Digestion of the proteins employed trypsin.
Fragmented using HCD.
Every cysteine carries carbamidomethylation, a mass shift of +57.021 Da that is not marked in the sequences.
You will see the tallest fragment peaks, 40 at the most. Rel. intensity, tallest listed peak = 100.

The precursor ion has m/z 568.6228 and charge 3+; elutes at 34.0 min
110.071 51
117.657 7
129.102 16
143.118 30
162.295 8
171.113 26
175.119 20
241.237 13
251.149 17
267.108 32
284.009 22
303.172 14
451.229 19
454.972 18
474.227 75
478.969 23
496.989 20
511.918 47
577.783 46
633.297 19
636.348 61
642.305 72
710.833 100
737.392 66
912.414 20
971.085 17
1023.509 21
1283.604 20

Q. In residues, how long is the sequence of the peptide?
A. 15 residues long.

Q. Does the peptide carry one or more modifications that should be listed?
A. Nope.

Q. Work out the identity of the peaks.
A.
mz,ion
175.119,y1
451.229,y3
636.348,y5
737.392,y6
1023.509,y9
577.783,y10 2+
1283.604,y11
642.305,y11 2+
710.833,y12 2+
474.227,y12 3+
511.918,y13 3+
171.113,b2
633.297,y11-H2O 2+
143.118,a2
251.149,int IH
267.108,int HE
110.071,immonium H

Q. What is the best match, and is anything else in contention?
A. AVIHEMSAQTGKFER
ID confidence: 99%